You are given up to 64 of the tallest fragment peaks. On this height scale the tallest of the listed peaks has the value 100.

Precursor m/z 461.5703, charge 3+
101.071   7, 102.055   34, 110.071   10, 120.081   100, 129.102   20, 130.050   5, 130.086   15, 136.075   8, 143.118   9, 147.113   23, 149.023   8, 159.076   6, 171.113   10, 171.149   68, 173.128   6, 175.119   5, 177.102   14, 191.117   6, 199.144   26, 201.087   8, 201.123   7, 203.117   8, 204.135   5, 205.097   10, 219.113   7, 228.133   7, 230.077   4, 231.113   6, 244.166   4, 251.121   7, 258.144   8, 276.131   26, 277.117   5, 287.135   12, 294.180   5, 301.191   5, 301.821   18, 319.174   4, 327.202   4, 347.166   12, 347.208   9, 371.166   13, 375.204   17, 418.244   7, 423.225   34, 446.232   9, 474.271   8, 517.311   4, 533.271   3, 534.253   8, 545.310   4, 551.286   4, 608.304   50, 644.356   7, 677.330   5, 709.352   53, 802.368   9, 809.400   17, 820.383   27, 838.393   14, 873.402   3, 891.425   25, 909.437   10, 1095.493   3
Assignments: 101.071 immonium Q, 102.055 immonium E, 120.081 immonium F, 129.102 y1-H2O, 130.086 y1-NH3, 143.118 VA-CO internal, 147.113 y1, 159.076 TG internal, 171.113 VA internal, 171.149 a2, 177.102 GF-CO internal, 191.117 FA-CO internal, 199.144 b2, 201.087 AE internal, 205.097 GF internal, 219.113 FA internal, 228.133 VAG internal, 258.144 y2-H2O, 277.117 FE internal, 287.135 TGQ internal, 327.202 b4, 375.204 VAGF internal, 423.225 y3, 474.271 b5, 517.311 a6, 533.271 y4-H2O, 534.253 y4-NH3, 545.310 b6, 551.286 y4, 608.304 y5, 709.352 y6, 820.383 y7-H2O, 838.393 y7, 891.425 y8-H2O, 909.437 y8
Proposed peptide: VVAGFAETGQFEK (very strong)
Mods: none; Precursor mass error: +0.9 ppm; Backbone bonds with an ion: 9 of 12; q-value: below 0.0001; Protein's organism: Sordaria macrospora; Observed mass: 1381.689 Da

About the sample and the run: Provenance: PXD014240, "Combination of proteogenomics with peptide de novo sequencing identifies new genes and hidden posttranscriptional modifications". The sample originates from Sordaria macrospora. Sample conditions: strain: R19027 (wild type); genotype: wild type; genome: PRJNA391581; material: mycelium; time: 7 days; medium: BMM liquid medium; method: trypsin digestion, pH 8. The peptides result from digestion with trypsin.